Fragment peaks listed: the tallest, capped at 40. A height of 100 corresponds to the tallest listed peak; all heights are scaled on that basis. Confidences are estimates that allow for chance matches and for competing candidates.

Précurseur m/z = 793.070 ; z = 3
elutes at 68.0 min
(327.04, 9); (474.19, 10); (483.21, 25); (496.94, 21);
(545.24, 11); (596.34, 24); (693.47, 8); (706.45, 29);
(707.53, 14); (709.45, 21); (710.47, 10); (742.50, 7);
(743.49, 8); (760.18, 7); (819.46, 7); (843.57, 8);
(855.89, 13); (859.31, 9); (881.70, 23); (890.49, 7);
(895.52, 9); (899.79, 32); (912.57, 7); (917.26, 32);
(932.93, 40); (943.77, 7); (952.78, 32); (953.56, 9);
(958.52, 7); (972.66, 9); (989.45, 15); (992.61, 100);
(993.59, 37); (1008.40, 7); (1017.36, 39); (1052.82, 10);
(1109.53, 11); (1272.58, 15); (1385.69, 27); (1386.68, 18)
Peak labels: b5 (474.19), y5 (483.21), y10^2+ (496.94), b6 (545.24), y6 (596.34), b13^2+ (693.47), y7 (709.45), y7 iso1 (710.47), y14^2+ (760.18), b9 (859.31), y16^2+ (881.70), y9 (895.52), y17^2+ (917.26), y18-H2O^2+ (943.77), y18^2+ (952.78), y10 (992.61), y10 iso1 (993.59), y19^2+ (1017.36), y20^2+ (1052.82), b11 (1109.53), b12 (1272.58), b13 (1385.69), b13 iso1 (1386.68)
First choice: (+27.99)-SASAEAANEIHYIPSVLIGGHGR
Reliability: possible, 60%
Runners-up: SAS(+27.99)AEAANEIHYIPSVLIGGHGR [unlikely, 15%]; S(+27.99)ASAEAANEIHYIPSVLIGGHGR [unlikely, 15%]

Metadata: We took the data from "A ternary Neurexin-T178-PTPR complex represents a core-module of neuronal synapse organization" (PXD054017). Species in the dataset: Mus musculus and Rattus norvegicus. Sample details: material: brain membrane fraction; treatment: affinity purification with anti-NRX1-3; method: Orbitrap Elite, CID top10. The peptides come from proteins digested with trypsin. Fragmentation mode: CID. Fragments were measured at unit resolution, so match them within 0.5 m/z.